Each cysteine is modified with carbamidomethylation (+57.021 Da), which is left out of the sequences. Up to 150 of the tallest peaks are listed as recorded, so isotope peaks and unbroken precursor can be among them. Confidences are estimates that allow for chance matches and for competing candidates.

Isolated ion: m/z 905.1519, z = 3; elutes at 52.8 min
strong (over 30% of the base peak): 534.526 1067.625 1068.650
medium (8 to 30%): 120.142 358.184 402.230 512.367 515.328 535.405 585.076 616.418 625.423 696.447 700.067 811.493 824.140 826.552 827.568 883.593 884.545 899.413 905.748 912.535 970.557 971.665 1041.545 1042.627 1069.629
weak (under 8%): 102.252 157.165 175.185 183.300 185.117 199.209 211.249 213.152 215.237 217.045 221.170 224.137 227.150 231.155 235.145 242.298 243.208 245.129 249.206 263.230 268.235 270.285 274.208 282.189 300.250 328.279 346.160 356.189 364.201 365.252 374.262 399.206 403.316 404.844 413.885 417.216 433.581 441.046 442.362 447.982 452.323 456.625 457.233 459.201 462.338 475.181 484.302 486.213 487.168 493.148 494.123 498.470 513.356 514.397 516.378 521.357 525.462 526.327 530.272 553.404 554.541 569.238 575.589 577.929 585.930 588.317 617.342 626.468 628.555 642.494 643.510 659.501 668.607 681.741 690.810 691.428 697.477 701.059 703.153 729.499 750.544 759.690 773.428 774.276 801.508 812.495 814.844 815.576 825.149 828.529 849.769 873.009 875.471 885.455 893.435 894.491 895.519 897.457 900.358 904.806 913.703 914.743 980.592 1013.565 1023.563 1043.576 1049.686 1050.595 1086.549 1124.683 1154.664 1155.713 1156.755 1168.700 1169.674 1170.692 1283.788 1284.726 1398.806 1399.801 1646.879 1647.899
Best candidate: LRLELADTELEDFTPSGPLTLQVR 90%
Elemental formula: C120H197N31O40; Bonds covered: 6 of 23; Residues the ladder does not order: L1-A6, D7-E9, E11-T14, S16-T20, L21-R24
Fragment ions: 515.328 is y4+, 696.447 is b6+, 894.491 is b8-H2O+, 970.557 is y9+, 1013.565 is a9+, 1023.563 is b9-H2O+, 1041.545 is b9+, 1050.595 is y10-NH3+, 1067.625 is y10+, 1154.664 is b10+

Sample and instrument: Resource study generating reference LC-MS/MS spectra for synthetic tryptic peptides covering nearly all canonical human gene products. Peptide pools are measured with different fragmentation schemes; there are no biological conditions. MS2 fragmentation method: HCD. These are synthetic peptides, not a digest.